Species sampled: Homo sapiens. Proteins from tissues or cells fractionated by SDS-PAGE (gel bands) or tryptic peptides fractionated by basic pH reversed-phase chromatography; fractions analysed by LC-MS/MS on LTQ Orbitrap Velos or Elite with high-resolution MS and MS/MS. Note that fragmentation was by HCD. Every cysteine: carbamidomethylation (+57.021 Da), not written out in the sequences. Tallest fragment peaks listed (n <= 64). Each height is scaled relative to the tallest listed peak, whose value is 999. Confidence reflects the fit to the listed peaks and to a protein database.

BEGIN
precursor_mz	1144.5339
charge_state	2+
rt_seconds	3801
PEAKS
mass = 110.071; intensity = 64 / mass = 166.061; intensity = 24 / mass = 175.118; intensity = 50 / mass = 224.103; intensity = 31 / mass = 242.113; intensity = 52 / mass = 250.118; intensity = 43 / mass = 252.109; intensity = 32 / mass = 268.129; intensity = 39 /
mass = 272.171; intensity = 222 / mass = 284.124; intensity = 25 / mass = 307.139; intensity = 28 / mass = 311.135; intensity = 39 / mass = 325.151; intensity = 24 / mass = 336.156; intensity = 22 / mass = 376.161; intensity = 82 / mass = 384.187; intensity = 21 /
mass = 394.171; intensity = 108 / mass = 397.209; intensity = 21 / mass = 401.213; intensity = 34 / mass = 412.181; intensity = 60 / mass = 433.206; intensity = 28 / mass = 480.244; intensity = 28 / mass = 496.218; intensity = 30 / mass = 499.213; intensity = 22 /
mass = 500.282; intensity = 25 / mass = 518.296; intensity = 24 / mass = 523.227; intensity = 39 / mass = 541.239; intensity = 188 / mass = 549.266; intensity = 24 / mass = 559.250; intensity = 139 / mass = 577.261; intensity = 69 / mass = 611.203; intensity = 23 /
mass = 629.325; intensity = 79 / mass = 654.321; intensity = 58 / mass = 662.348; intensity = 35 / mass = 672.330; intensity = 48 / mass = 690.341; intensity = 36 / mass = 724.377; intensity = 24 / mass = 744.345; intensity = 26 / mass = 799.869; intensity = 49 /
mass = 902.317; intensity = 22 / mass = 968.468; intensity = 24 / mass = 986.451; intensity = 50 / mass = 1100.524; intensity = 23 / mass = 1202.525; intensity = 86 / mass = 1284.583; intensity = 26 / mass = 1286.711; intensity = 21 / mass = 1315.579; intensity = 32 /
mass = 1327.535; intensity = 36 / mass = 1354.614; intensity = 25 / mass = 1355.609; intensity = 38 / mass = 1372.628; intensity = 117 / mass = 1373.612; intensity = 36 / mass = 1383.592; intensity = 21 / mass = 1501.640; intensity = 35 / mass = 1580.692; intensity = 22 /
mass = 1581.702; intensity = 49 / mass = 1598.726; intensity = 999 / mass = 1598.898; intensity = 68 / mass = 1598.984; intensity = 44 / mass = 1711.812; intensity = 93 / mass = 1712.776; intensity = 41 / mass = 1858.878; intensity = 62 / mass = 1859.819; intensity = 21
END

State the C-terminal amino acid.
Arginine, i.e. R.

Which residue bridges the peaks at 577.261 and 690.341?
The gap is 113.080, which matches leucine or isoleucine (L/I), residue mass 113.084.

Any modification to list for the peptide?
The answer is no.

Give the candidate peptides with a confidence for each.
SGPSTFIPEGLSENQDEVEPR
Chance of being right: 99%

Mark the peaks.
mz,ion
175.118,y1
224.103,b3-H2O
242.113,b3
272.171,y2
284.124,int(PEG)
311.135,b4-H2O
336.156,int(STF)
384.187,y3-NH3
397.209,int(IPEG)
401.213,y3
412.181,b5-H2O
433.206,int(PSTF)
500.282,y4
549.266,a6
559.250,b6-H2O
577.261,b6
629.325,y5
662.348,a7
672.330,b7-H2O
690.341,b7
744.345,y6
799.869,y14^2
986.451,y8
1202.525,y10
1354.614,y12-H2O
1355.609,y12-NH3
1372.628,y12
1581.702,y14-NH3
1598.726,y14
1711.812,y15
1858.878,y16

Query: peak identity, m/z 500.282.
That peak, m/z 500.282, is y4: the last 4 residues (VEPR), charge 1+.

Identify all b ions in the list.
b3, b6 and b7.

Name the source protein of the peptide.
18S rRNA (guanine-N(7))-methyltransferase (BUD23, O43709), residues 206 to 226.

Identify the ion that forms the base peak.
Ion y14 is the peak at m/z 1598.726: the last 14 residues (PEGLSENQDEVEPR), charge 1+.